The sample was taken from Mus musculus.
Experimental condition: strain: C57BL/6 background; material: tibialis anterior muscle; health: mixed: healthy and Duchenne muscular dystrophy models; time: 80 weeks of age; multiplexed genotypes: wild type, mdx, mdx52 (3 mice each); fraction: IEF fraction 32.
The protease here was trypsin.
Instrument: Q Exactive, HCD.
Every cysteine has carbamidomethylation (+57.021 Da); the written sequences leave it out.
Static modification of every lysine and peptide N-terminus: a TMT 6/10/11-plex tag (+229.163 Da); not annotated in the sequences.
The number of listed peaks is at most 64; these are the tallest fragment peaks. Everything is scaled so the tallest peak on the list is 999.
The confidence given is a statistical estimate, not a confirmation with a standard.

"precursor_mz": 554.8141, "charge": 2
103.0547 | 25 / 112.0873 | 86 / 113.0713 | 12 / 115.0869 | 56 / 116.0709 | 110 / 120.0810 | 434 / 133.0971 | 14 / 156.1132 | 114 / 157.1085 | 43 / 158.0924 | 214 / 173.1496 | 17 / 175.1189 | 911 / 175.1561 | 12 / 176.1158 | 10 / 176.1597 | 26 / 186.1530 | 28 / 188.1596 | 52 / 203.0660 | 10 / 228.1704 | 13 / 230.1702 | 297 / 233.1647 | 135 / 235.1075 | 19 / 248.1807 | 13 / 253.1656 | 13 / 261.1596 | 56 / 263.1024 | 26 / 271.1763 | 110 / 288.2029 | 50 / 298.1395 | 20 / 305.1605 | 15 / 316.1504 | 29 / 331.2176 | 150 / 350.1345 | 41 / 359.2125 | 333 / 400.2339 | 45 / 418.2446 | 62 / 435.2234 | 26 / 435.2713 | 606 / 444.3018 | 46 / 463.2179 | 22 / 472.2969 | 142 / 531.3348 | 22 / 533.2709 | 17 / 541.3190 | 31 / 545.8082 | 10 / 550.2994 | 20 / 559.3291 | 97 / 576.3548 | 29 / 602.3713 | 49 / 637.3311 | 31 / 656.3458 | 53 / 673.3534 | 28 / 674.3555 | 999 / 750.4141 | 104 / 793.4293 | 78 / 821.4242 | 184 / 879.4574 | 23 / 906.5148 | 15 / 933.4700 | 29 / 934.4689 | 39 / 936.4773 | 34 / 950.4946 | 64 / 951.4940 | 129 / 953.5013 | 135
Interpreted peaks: 175.1189 y1 +R | 288.2029 y2 +L | 435.2713 y3 +F | 550.2994 y4 +D | 637.3311 y5 +S | 750.4141 y6 +L | 359.2125 b1 +E | 472.2969 b2 +L | 559.3291 b3 +S | 674.3555 b4 +D | 821.4242 b5 +F | 157.1085 y1-H2O | 158.0924 y1-NH3 | 271.1763 y2-NH3 | 418.2446 y3-NH3 | 533.2709 y4-NH3 | 541.3190 b3-H2O | 656.3458 b4-H2O | 331.2176 a1 | 444.3018 a2 | 531.3348 a3 | 793.4293 a5 | 545.8082 parent-H2O^2+ | 203.0660 internal SD | 233.1647 internal FL-CO | 235.1075 internal DF-CO | 261.1596 internal FL | 263.1024 internal DF | 298.1395 internal LSD-H2O | 316.1504 internal LSD | 350.1345 internal SDF | 463.2179 internal LSDF | 112.0873 immonium R-NH3 | 120.0810 immonium F | 230.1702 cleaved tag
Putative IDs:
1. ELSDFLR - very likely, 90%
2. EISDFLR - long shot, 10%
The sequence fits with Ile and with Leu.
Modifications: only the fixed ones
Monoisotopic mass: 1107.6127 Da
Precursor mass error: +0.8 ppm
Bond coverage: 6 of 6
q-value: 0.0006
Observed mass: 1107.614 Da
Residues the ladder does not order: none